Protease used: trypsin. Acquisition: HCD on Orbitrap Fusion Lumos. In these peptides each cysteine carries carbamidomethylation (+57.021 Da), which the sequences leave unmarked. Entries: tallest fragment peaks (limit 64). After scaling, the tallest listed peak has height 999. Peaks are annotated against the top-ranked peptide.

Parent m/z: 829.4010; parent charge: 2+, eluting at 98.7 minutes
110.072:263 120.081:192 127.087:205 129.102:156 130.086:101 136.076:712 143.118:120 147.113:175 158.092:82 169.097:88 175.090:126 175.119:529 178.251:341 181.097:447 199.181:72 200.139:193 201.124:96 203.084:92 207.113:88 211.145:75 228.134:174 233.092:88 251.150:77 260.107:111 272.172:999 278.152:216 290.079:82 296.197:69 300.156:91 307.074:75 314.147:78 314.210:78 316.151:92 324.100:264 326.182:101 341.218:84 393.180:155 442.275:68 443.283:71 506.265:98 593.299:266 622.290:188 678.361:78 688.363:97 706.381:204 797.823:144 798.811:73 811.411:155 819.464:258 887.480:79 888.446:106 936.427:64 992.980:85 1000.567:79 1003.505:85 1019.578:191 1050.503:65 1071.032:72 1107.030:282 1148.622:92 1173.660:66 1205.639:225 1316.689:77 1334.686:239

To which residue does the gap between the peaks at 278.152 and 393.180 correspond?
Spacing 115.028 -> aspartate (D), residue mass 115.027.

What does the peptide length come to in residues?
Number of residues: 14.

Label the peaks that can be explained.
147.113 → y1
278.152 → y2
393.180 → y3
506.265 → y4
593.299 → y5
706.381 → y6
819.464 → y7
1019.578 → y9
1148.622 → y10
1205.639 → y11
1334.686 → y12
324.100 → b2
129.102 → y1-H2O
130.086 → y1-NH3
688.363 → y6-H2O
1316.689 → y12-H2O
296.197 → internal-SIL-H2O
314.210 → internal-SIL
316.151 → internal-SLD
136.076 → imm(Y)

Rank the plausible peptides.
#1 YCEGESILLSLDMK: 0.90

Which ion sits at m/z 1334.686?
Identity of m/z 1334.686: y12 - the last 12 residues (EGESILLSLDMK), charge 1+.

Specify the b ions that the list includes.
b2.

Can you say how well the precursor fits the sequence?
Calculated m/z 829.3942 implies an error of +8.2 ppm.

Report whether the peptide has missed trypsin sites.
None present.